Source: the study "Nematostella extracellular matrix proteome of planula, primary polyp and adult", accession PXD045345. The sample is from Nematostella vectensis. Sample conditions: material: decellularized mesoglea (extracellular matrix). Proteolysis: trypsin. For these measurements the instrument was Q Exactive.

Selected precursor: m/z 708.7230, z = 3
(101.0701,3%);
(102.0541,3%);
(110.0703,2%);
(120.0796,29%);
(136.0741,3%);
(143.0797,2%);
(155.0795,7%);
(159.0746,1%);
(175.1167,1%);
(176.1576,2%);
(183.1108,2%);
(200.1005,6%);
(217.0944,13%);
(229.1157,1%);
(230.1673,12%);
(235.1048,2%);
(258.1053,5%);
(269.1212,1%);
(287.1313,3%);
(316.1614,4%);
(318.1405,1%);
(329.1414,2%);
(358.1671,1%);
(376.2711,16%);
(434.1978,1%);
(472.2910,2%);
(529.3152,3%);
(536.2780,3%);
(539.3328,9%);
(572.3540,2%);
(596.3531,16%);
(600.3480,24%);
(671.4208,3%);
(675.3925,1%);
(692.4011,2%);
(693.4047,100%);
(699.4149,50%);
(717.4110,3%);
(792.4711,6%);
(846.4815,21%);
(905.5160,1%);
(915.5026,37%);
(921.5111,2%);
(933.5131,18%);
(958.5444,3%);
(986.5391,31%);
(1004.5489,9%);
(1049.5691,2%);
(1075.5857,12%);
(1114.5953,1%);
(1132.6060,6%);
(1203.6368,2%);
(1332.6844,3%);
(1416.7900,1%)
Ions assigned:
- 102.05: imm(E)
- 120.08: imm(F)
- 136.07: imm(Y)
- 143.08: internal AA
- 155.08: internal PG
- 159.07: internal SA
- 200.10: internal AAG
- 217.09: internal FS-H2O
- 229.12: internal EV
- 230.17: cleaved tag
- 235.10: internal FS
- 258.11: internal GAE
- 287.13: internal SAAG
- 318.14: internal PGY
- 329.14: internal AGAE
- 376.27: y1
- 472.29: b2
- 529.32: b3
- 539.33: y2
- 572.35: a4
- 596.35: y3
- 600.35: b4
- 671.42: a5
- 675.39: y4-H2O
- 693.40: y4
- 699.41: b5
- 792.47: y5
- 846.48: b6
- 905.52: a7
- 915.50: b7-H2O
- 921.51: y6
- 933.51: b7
- 986.54: b8-H2O
- 1004.55: b8
- 1049.57: y8
- 1075.59: b9
- 1114.60: b10-H2O
- 1132.61: b10
- 1203.64: b11
- 1332.68: b12
Proposed peptides:
1. [+229.1629]-ELGAVFSAAGAEVPGYK[+229.1629] - 99%
Modified residues: a TMT 6/10/11-plex tag on the N-terminus and a TMT 6/10/11-plex tag on K17; Elemental formula: C92[13C]8H156N20[15N]2O28; Calculated mass: 2123.1669 Da; Intensity explained: 94%; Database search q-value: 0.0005; Protein: Uncharacterized protein (NEMVEDRAFT_v1g167354, A7S7E1); Position in protein: 38-54; Precursor neutral mass: 2123.147 Da; Residues the ladder does not order: E1-L2